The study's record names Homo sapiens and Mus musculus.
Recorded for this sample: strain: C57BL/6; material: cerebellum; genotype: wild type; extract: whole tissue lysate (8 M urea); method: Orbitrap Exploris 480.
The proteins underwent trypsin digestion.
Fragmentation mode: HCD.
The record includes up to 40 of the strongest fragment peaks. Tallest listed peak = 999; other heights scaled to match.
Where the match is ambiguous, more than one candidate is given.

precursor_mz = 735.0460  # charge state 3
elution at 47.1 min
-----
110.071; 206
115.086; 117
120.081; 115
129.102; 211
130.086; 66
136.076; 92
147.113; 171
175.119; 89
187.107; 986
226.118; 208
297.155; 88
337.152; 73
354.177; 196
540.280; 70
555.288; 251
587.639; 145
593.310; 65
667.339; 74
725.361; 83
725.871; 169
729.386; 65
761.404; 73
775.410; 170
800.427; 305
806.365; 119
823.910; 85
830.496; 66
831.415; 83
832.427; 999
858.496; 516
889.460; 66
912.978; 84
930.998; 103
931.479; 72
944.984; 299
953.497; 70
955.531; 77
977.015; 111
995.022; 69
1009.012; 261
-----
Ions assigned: b15^2 832.427, y2 187.107, b8 858.496, b17^2 944.984, b18^2 1009.012, PQ internal 226.118, immonium H 110.071, PQQ internal 354.177, b14^2 775.410, b13^2 725.871, y3-H2O 297.155, b15-NH3^2 823.910, y5 540.280, a8 830.496
Plausible peptides:
1. [Gln->pyro-Glu]-QRIGLLGHPPHM[Oxidation]NVNPQQPA, good
Modified residues: cyclisation to pyroglutamate on the N-terminus and oxidation on M12 | Mass error: +2.1 ppm | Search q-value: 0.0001 | Precursor neutral mass: 2202.116 Da